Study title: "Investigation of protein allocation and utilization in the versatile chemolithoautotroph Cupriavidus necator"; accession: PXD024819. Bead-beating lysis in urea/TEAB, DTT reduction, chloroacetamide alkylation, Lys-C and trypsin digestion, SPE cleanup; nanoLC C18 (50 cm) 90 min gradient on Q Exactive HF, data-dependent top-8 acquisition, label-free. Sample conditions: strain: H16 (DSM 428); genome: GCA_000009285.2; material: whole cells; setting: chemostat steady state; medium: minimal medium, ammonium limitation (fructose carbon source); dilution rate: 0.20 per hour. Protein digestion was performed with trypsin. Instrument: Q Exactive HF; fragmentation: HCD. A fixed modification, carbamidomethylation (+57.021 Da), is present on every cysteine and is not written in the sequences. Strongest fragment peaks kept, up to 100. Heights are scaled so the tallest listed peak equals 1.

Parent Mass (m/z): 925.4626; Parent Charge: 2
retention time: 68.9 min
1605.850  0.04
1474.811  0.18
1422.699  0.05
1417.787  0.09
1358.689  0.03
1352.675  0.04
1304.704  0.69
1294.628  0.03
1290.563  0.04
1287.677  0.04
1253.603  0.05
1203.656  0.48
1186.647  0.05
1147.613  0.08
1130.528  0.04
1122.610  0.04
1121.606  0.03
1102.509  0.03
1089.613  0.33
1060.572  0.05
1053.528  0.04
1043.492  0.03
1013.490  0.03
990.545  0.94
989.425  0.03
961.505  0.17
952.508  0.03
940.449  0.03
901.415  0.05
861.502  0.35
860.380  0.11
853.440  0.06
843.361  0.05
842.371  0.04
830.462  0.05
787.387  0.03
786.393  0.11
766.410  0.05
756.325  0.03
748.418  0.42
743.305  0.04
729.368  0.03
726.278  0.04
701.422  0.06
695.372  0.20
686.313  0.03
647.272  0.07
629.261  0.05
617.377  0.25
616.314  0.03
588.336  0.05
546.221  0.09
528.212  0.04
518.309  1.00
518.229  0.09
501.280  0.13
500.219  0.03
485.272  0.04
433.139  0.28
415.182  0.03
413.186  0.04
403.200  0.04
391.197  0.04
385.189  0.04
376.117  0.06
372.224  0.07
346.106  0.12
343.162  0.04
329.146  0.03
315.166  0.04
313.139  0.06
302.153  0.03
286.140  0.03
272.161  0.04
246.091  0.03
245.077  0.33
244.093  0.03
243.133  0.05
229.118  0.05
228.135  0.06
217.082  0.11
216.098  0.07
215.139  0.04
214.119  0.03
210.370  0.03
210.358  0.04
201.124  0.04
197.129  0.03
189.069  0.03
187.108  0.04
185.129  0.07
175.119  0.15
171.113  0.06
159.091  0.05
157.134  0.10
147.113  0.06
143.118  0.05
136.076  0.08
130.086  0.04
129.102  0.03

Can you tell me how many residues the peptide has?
Residue count: 16.

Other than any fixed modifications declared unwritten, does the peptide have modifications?
No, none to report.

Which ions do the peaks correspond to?
143.118 internal GL-CO | 171.113 internal GL | 175.119 y1+ | 189.069 internal MG | 197.129 internal VP | 201.124 internal VE-CO | 214.119 internal NV | 215.139 internal LT | 216.098 internal TN | 217.082 a2+ | 229.118 internal VE | 243.133 internal EI | 245.077 b2+ | 272.161 internal GLT | 302.153 internal MGL | 315.166 internal TNV | 343.162 internal NVE | 376.117 b3+ | 403.200 internal MGLT | 433.139 b4+ | 501.280 y4-NH3+ | 518.229 a5+ | 518.309 y4+ | 528.212 b5-H2O+ | 546.221 b5+ | 617.377 y5+ | 629.261 b6-H2O+ | 647.272 b6+ | 743.305 b7-H2O+ | 748.418 y6+ | 842.371 b8-H2O+ | 843.361 b8-NH3+ | 860.380 b8+ | 861.502 y7+ | 989.425 b9+ | 990.545 y8+ | 1089.613 y9+ | 1102.509 b10+ | 1203.656 y10+ | 1287.677 y11-NH3+ | 1304.704 y11+ | 1417.787 y12+ | 1474.811 y13+ | 1605.850 y14+

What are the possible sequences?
{"DEMGLTNVEIMVPFVR": "99%"}

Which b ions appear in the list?
b2, b3, b4, b5, b6, b8, b9 and b10.

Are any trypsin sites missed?
It has none.

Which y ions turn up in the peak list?
y1, y4, y5, y6, y7, y8, y9, y10, y11, y12, y13 and y14.

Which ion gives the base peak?
The peak at m/z 518.309 belongs to y4+, i.e. the last 4 residues (PFVR), charge 1+.